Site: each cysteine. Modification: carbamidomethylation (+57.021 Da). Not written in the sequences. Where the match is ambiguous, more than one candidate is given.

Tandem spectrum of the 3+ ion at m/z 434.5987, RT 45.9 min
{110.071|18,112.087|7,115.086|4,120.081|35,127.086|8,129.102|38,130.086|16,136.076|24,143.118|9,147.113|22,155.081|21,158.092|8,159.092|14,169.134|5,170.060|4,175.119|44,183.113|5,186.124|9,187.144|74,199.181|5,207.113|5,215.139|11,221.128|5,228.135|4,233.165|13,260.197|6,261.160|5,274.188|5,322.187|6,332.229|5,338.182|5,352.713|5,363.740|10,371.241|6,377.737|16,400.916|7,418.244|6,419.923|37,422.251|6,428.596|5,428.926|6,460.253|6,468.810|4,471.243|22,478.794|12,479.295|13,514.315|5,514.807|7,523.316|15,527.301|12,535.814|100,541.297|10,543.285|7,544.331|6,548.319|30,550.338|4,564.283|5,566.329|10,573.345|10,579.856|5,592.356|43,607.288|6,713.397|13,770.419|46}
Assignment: TLNLRRPIYR (secure)
Mods: none; Mass error: +1.1 ppm; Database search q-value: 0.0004; Neutral mass: 1300.774 Da; Order taken from the database: N3-R5, P7-I8
Fragment annotation:
- 535.814: y8-NH3++
- 187.144: a2
- 175.119: y1
- 592.356: y9-NH3++
- 548.319: y4
- 136.076: imm Y
- 377.737: b6++
- 479.295: y7-NH3++ 13C
- 478.794: y7-NH3++
- 215.139: b2
- 158.092: y1-NH3
- 112.087: imm R-NH3
- 400.916: y9+++
- 422.251: y6-NH3++
- 428.926: precursor-NH3+++
- 544.331: y8++
- 428.596: precursor-H2O+++
- 352.713: y5++
- 338.182: y2
- 228.135: int LN

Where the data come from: The enzyme used for digestion was trypsin. Spectra from Orbitrap Exploris 480, fragmentation method HCD.